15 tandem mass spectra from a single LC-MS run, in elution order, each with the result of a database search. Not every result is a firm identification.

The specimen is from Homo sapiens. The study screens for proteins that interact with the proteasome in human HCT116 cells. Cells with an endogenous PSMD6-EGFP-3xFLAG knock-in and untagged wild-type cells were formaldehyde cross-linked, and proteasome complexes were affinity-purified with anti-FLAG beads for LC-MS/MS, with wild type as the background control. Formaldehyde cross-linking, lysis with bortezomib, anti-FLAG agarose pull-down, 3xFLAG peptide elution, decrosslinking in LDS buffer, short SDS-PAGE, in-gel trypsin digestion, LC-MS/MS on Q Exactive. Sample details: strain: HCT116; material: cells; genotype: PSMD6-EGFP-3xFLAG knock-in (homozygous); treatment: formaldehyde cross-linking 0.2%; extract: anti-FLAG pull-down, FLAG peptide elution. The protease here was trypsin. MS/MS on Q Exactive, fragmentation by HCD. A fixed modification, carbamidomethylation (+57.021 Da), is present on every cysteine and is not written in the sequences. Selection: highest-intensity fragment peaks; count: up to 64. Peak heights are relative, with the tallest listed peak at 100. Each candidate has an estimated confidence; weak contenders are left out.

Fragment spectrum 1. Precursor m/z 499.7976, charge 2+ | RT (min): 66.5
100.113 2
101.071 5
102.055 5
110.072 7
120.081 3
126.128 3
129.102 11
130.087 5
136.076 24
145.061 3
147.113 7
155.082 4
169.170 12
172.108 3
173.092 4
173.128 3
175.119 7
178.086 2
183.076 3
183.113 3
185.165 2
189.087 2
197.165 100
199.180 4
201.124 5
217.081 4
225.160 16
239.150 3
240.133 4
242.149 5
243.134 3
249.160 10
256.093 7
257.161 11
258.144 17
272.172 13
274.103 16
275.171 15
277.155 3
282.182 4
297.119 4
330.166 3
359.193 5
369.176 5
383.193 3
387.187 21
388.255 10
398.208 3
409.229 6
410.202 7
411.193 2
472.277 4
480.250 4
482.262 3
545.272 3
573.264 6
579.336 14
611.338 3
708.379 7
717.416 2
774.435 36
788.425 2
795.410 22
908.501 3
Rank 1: (+26.02)-VVGSELIQK
Match probability: 85%
Bond coverage: 5 of 8
Peak labels: 101.071 = Q immonium, 102.055 = E immonium, 129.102 = y1-H2O, 130.087 = y1-NH3, 145.061 = int GS, 147.113 = y1, 189.087 = int SE-CO, 197.165 = a2, 217.081 = int SE, 225.160 = b2, 242.149 = int IQ, 243.134 = int EL, 256.093 = int GSE-H2O, 257.161 = y2-H2O, 258.144 = y2-NH3, 274.103 = int GSE, 275.171 = y2, 282.182 = b3, 330.166 = int SEL, 387.187 = int GSEL, 388.255 = y3, 480.250 = b5-H2O, 611.338 = b6, 717.416 = y6, 774.435 = y7

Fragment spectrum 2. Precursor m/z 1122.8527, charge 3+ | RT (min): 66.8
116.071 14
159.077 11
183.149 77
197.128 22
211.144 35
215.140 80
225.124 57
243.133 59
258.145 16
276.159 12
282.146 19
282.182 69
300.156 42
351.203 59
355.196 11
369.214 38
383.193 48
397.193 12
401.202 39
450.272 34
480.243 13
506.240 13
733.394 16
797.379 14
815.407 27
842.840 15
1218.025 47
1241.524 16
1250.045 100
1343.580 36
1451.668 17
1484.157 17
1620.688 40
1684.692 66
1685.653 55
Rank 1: (+42.01)-TVGTPIASVPGSTNTGTVPGSEKDSDSM(+15.99)ETEEK
Match probability: 30%
Not ruled out: (+42.01)-TVGTPIASVPGSTNTGTVP(+15.99)GSEKDSDSMETEEK [10%]
Peak labels for the leading candidate: 116.071 = a1, 159.077 = int GT, 183.149 = int PI-CO, 197.128 = int VP, 211.144 = int PI, 215.140 = a2, 225.124 = b2-H2O, 243.133 = b2, 258.145 = y2-H2O, 276.159 = y2, 282.146 = b3-H2O, 282.182 = int PIA, 300.156 = b3, 355.196 = int VGTP, 369.214 = int GTPI, 383.193 = b4-H2O, 401.202 = b4, 480.243 = b5-H2O, 506.240 = y4, 842.840 = y15 2+, 1241.524 = y24-NH3 2+, 1250.045 = y24 2+, 1620.688 = y15-CH4SO, 1684.692 = y15

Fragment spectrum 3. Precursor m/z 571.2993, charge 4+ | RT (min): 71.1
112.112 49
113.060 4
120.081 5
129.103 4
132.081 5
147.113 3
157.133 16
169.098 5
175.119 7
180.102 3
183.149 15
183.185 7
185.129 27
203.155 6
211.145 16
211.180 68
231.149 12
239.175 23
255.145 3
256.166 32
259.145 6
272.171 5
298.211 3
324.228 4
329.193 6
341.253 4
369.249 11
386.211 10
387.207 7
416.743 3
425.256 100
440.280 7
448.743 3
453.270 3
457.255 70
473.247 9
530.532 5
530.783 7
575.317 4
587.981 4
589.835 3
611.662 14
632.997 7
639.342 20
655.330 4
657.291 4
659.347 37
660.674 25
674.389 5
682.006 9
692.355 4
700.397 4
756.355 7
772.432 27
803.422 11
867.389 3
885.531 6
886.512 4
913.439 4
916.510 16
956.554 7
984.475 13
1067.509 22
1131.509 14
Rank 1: unassigned

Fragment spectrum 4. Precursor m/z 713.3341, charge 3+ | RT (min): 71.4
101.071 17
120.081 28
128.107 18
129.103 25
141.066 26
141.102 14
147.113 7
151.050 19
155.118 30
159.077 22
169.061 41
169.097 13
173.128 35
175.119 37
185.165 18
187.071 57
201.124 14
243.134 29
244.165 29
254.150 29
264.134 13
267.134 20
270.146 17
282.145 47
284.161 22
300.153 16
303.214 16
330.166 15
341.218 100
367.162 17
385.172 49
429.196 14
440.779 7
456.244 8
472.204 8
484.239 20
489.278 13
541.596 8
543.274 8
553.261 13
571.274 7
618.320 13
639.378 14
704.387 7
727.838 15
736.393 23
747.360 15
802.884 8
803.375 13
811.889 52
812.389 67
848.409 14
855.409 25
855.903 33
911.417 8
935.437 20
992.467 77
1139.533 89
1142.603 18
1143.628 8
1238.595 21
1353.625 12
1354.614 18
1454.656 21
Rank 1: (+42.01)-GSLESPATDVFGSTEEGEKR
Match probability: 90%
Bond coverage: 16 of 19
Peak labels: 120.081 = F immonium, 141.102 = int PA-CO, 159.077 = a2, 169.061 = b2-H2O, 169.097 = int PA, 173.128 = int SL-CO, 175.119 = y1, 187.071 = b2, 201.124 = int SL, 243.134 = int LE, 270.146 = int PAT, 282.145 = b3-H2O, 300.153 = b3, 303.214 = y2, 330.166 = int SLE, 385.172 = int ESPA, 429.196 = b4, 484.239 = int PATDV, 489.278 = y4, 618.320 = y5, 727.838 = y13 2+, 747.360 = y6, 802.884 = y15-H2O 2+, 803.375 = y15-NH3 2+, 811.889 = y15 2+, 812.389 = y15 2+ 13C, 848.409 = y7, 855.409 = y16 2+, 911.417 = y17-NH3 2+, 935.437 = y8, 992.467 = y9, 1139.533 = y10, 1238.595 = y11, 1353.625 = y12, 1454.656 = y13

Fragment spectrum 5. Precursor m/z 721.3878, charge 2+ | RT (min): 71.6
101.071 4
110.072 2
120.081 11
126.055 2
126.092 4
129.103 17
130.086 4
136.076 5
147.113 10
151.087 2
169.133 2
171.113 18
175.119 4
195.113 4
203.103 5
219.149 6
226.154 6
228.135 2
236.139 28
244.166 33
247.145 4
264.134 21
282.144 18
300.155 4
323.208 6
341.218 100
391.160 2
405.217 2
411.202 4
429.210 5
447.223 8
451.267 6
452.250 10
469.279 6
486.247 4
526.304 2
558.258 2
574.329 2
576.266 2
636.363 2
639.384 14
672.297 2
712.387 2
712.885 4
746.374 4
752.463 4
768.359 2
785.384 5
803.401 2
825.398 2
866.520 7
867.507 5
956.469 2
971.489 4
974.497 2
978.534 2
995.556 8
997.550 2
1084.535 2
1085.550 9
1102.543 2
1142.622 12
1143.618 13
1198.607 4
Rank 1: (+42.01)-EKFENLGIQPPK
Match probability: 85%
Bond coverage: 9 of 11
Peak labels: 101.071 = Q immonium, 120.081 = F immonium, 129.103 = y1-H2O, 130.086 = y1-NH3, 147.113 = y1, 171.113 = int LG, 195.113 = int PP, 226.154 = y2-H2O, 228.135 = int NL, 244.166 = y2, 282.144 = b2-H2O, 300.155 = b2, 323.208 = y3-H2O, 341.218 = y3, 391.160 = int FEN, 405.217 = int KFE, 429.210 = b3-H2O, 447.223 = b3, 451.267 = y4-H2O, 452.250 = y4-NH3, 469.279 = y4, 558.258 = b4-H2O, 576.266 = b4, 639.384 = y6, 672.297 = b5-H2O, 712.387 = precursor-H2O 2+, 712.885 = precursor-NH3 2+, 752.463 = y7, 785.384 = b6-H2O, 803.401 = b6, 866.520 = y8, 956.469 = b8-NH3, 978.534 = y9-NH3, 995.556 = y9, 1084.535 = b9-NH3, 1142.622 = y10, 1143.618 = y10 13C, 1198.607 = b10

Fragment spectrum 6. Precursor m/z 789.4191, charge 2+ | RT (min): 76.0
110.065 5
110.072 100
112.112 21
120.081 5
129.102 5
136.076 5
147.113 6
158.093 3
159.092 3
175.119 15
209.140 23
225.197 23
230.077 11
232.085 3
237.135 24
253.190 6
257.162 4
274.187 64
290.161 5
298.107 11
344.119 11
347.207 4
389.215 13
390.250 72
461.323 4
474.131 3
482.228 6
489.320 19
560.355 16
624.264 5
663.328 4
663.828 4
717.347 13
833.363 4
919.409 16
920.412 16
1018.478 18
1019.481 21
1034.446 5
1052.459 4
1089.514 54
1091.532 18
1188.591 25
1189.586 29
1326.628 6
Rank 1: (+26.02)-LLHVAVSDVNDDVR
Match probability: 90%
Bond coverage: 9 of 13
Peak labels: 110.072 = H immonium, 112.112 = a1, 158.093 = y1-NH3, 175.119 = y1, 209.140 = int HV-CO, 225.197 = a2, 230.077 = int ND, 237.135 = int HV, 253.190 = b2, 257.162 = y2-NH3, 274.187 = y2, 389.215 = y3, 390.250 = b3, 461.323 = a4, 489.320 = b4, 560.355 = b5, 663.328 = y12 2+, 663.828 = y12 2+ 13C, 717.347 = y6, 919.409 = y8, 920.412 = y8 13C, 1018.478 = y9, 1019.481 = y9 13C, 1089.514 = y10, 1188.591 = y11, 1189.586 = y11 13C

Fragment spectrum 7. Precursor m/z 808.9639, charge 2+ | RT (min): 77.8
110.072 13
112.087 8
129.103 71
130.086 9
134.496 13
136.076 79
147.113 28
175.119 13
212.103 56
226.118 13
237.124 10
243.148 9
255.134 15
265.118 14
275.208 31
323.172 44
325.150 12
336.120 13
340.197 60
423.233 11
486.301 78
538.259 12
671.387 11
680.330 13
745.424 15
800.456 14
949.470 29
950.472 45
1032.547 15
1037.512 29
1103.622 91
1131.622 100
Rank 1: (+26.02)-LDFLRPYTVPNKK
Match probability: 85%
Bond coverage: 6 of 12
Peak labels: 112.087 = R-NH3 immonium, 129.103 = y1-H2O, 130.086 = y1-NH3, 136.076 = Y immonium, 147.113 = y1, 212.103 = int PN, 237.124 = b2-H2O, 255.134 = b2, 265.118 = int YT, 275.208 = y2, 340.197 = int PNK, 486.301 = y4, 671.387 = b5, 800.456 = precursor-NH3 2+, 1032.547 = b8, 1103.622 = a9, 1131.622 = b9

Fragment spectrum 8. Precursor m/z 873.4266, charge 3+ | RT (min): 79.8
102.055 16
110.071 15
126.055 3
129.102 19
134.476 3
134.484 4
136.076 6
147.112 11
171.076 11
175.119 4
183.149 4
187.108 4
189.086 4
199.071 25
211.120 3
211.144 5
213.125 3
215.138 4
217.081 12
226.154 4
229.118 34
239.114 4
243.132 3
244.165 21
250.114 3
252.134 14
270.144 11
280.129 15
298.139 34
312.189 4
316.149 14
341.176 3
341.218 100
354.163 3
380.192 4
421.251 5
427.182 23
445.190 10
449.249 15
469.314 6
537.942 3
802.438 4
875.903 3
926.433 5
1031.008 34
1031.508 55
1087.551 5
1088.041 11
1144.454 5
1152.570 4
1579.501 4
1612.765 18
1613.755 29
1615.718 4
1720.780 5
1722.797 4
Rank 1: ESVELPLTHPEYYEEM(+31.99)GIKPPK
Match probability: 40%
Peak labels: 102.055 = a1, 110.071 = H immonium, 129.102 = y1-H2O, 136.076 = Y immonium, 147.112 = y1, 183.149 = int LP-CO, 187.108 = int SV, 189.086 = a2, 199.071 = b2-H2O, 211.120 = int TH-CO, 211.144 = int LP, 215.138 = int LT, 217.081 = b2, 226.154 = y2-H2O, 229.118 = int VE, 239.114 = int TH, 243.132 = int EL, 244.165 = y2, 298.139 = b3-H2O, 312.189 = int PLT, 316.149 = b3, 341.218 = y3, 427.182 = b4-H2O, 445.190 = b4, 449.249 = int PLTH, 469.314 = y4, 802.438 = y7, 1031.008 = y17 2+, 1031.508 = y17 2+ 13C, 1087.551 = y18 2+, 1612.765 = y13, 1613.755 = y13 13C

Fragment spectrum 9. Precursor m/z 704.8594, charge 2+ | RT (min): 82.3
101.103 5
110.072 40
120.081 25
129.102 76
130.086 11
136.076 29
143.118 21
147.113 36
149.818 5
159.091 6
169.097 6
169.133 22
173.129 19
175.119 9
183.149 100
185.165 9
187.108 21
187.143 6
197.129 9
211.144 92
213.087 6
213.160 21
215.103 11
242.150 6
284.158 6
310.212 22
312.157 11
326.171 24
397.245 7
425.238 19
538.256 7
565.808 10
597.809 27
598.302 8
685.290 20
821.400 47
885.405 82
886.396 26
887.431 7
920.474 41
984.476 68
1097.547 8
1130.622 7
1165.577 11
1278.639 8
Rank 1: VDPLVSLM(+15.99)M(+31.99)VEK
Match probability: 90%
Bond coverage: 7 of 11
Peak labels: 129.102 = y1-H2O, 130.086 = y1-NH3, 147.113 = y1, 187.108 = a2, 215.103 = b2, 284.158 = a3, 310.212 = int PLV, 312.157 = b3, 326.171 = int DPL, 397.245 = a4, 425.238 = b4, 538.256 = y4, 565.808 = y10-CH4SO 2+, 597.809 = y10 2+, 685.290 = y5, 885.405 = y7, 920.474 = y8-CH4SO, 984.476 = y8

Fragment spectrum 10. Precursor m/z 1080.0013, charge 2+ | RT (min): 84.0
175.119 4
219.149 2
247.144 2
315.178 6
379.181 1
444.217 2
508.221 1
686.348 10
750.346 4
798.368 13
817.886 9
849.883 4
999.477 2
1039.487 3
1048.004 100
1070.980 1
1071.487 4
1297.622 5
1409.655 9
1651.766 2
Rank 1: FVVDLSDQVAPTDIEEGM(+15.99)R with a sodium ion in place of a proton (+21.982 Da) (unlocalised)
Match probability: 40%
Peak labels: 175.119 = y1, 219.149 = a2, 247.144 = b2, 315.178 = y3-CH4SO, 379.181 = y3, 444.217 = y4-CH4SO, 508.221 = y4, 686.348 = y6-CH4SO, 750.346 = y6, 798.368 = b7, 999.477 = y9-CH4SO, 1048.004 = precursor-CH4SO 2+, 1070.980 = precursor-H2O 2+, 1071.487 = precursor-NH3 2+, 1409.655 = b13, 1651.766 = b15

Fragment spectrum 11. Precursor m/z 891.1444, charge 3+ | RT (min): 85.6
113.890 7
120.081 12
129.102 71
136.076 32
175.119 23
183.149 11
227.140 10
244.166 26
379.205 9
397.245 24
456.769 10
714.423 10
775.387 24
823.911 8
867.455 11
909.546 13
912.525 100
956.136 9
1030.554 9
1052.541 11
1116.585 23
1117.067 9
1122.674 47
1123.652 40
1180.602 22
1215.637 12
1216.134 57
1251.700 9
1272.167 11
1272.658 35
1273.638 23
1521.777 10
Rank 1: KLAQQYYLVYQEPIPTAQLVQR, carrying a sodium ion in place of a proton (+21.982 Da) at an undetermined site
Match probability: 40%
Peak labels: 136.076 = Y immonium, 175.119 = y1, 456.769 = y8 2+, 714.423 = y6, 775.387 = b12 2+, 823.911 = b13 2+, 912.525 = y8, 1122.674 = y10, 1215.637 = y20 2+, 1272.167 = y21 2+

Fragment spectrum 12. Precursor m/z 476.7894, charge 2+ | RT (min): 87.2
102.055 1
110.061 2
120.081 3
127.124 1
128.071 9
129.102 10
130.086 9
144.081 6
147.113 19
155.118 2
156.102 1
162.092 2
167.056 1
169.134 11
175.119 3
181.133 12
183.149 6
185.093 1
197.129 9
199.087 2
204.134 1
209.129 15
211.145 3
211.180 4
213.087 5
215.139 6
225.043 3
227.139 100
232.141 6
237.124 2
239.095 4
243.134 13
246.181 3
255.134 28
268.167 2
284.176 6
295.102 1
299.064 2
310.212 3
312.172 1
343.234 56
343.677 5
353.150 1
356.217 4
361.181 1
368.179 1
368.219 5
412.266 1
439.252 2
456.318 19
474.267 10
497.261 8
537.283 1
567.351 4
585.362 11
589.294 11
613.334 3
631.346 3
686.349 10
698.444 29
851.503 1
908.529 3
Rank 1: (+26.02)-EVIELPVK
Match probability: 85%
Bond coverage: 6 of 7
Peak labels: 102.055 = E immonium, 128.071 = a1, 129.102 = y1-H2O, 130.086 = y1-NH3, 147.113 = y1, 169.134 = int PV-CO, 183.149 = int LP-CO, 197.129 = int PV, 211.145 = int LP, 215.139 = int IE-CO, 227.139 = a2, 237.124 = b2-H2O, 243.134 = int IE, 246.181 = y2, 255.134 = b2, 284.176 = y5-H2O 2+, 310.212 = int LPV, 343.234 = y3, 356.217 = int IEL, 368.219 = b3, 439.252 = int ELPV, 456.318 = y4, 497.261 = b4, 567.351 = y5-H2O, 585.362 = y5, 698.444 = y6

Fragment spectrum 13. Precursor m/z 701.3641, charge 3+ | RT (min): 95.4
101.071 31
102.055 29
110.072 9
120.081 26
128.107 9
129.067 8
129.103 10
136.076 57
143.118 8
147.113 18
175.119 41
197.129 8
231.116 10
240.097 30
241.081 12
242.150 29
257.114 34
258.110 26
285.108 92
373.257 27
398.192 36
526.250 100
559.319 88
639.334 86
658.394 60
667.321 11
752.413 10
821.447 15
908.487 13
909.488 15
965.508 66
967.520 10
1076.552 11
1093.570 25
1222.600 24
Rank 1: (+26.02)-EELQLLQEQGSYVGEVVR
Match probability: 90%
Bond coverage: 14 of 17
Peak labels: 101.071 = Q immonium, 102.055 = E immonium, 136.076 = Y immonium, 175.119 = y1, 240.097 = int QE-H2O, 242.150 = int LQ, 257.114 = a2, 258.110 = int QE, 285.108 = b2, 373.257 = y3, 398.192 = b3, 526.250 = b4, 559.319 = y5, 639.334 = b5, 658.394 = y6, 667.321 = y12-NH3 2+, 752.413 = b6, 821.447 = y7, 908.487 = y8, 909.488 = y16 2+, 965.508 = y9, 1076.552 = y10-NH3, 1093.570 = y10, 1222.600 = y11

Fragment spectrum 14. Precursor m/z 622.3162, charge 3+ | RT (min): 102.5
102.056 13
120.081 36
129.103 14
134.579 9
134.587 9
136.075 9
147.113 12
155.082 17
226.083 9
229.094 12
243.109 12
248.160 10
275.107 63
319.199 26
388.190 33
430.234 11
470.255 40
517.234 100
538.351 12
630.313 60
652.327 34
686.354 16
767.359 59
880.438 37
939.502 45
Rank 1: (+42.01)-TMLELLNQLDGFEATK
Match probability: 85%
Bond coverage: 10 of 15
Peak labels: 102.056 = E immonium, 120.081 = F immonium, 129.103 = y1-H2O, 147.113 = y1, 243.109 = int NQ, 248.160 = y2, 275.107 = b2, 319.199 = y3, 388.190 = b3, 430.234 = y4-H2O, 517.234 = b4, 630.313 = b5, 652.327 = y6, 767.359 = y7, 880.438 = y8

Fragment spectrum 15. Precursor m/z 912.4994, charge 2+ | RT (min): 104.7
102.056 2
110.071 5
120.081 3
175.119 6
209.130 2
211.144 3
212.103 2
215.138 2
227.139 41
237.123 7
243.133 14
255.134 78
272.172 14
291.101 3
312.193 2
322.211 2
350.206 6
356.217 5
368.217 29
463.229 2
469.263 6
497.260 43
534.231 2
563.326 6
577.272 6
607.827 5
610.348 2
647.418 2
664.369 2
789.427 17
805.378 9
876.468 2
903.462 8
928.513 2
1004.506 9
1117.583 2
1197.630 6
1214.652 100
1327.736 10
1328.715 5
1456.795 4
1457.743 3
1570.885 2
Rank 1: (+26.02)-EVIELPLTNPELFQR
Match probability: 85%
Bond coverage: 10 of 14
Peak labels: 102.056 = E immonium, 120.081 = F immonium, 175.119 = y1, 211.144 = int LP, 212.103 = int NP, 215.138 = int LT, 227.139 = a2, 237.123 = b2-H2O, 243.133 = int IE, 255.134 = b2, 312.193 = int PLT, 350.206 = b3-H2O, 356.217 = int IEL, 368.217 = b3, 469.263 = a4, 497.260 = b4, 563.326 = y4, 607.827 = y10 2+, 610.348 = b5, 664.369 = y11 2+, 789.427 = y6, 903.462 = y7, 1004.506 = y8, 1117.583 = y9, 1197.630 = y10-NH3, 1214.652 = y10, 1327.736 = y11, 1456.795 = y12